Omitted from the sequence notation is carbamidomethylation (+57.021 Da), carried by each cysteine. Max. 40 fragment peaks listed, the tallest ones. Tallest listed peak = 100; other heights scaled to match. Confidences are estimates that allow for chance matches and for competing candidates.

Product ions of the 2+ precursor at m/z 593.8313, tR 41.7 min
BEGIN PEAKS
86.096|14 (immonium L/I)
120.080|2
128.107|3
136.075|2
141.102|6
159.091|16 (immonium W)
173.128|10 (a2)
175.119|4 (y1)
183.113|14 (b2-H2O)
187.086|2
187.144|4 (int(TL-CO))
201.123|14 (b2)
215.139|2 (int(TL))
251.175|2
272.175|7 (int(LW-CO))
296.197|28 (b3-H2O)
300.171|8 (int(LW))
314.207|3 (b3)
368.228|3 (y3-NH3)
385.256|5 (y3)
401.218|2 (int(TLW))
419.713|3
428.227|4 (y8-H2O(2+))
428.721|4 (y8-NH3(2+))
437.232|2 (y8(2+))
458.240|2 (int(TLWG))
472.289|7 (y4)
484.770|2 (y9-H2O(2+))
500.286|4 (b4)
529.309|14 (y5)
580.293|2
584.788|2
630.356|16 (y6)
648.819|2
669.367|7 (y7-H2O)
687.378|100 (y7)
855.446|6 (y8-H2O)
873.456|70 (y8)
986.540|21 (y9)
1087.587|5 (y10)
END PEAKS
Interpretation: VTLWGTGSPLR
Estimated confidence: secure, 99%
Modifications: none | Theoretical neutral mass: 1185.6506 Da | Precursor mass error: -2.2 ppm | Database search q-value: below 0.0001 | Source protein: GDP-L-fucose synthase (fcl, A0A2D3L4I9) | Position in protein: 251-261 | Order not shown by the fragments: P9-L10

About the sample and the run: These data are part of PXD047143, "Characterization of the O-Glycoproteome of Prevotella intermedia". Species sampled: Prevotella intermedia ATCC 25611 = DSM 20706. Experimental condition: strain: ATCC 25611. Enzyme used for proteolysis: trypsin. The experiment used Orbitrap Fusion Lumos as its mass spectrometer.